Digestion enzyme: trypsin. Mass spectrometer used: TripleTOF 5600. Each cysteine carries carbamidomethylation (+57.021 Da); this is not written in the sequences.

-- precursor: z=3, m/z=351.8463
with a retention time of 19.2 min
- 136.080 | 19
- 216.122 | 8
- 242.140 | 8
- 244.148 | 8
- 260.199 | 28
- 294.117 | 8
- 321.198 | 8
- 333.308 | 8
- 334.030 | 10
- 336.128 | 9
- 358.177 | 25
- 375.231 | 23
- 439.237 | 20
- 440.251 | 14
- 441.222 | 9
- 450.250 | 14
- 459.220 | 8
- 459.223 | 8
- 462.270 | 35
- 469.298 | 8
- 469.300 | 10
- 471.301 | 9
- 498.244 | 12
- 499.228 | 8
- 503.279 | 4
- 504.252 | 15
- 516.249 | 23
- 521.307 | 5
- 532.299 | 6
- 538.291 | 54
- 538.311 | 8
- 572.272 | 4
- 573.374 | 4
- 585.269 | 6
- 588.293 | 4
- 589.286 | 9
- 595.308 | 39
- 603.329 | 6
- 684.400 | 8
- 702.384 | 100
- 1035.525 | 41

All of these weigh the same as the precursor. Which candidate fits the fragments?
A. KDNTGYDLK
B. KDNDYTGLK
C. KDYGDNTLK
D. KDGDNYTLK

Candidate A.

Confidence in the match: 0.98
Assignments: 260.199 [y2], 358.177 [b3], 375.231 [y3], 459.220 [b4], 498.244 [b5-H2O], 499.228 [b5-NH3], 516.249 [b5], 538.291 [y4], 595.308 [y5]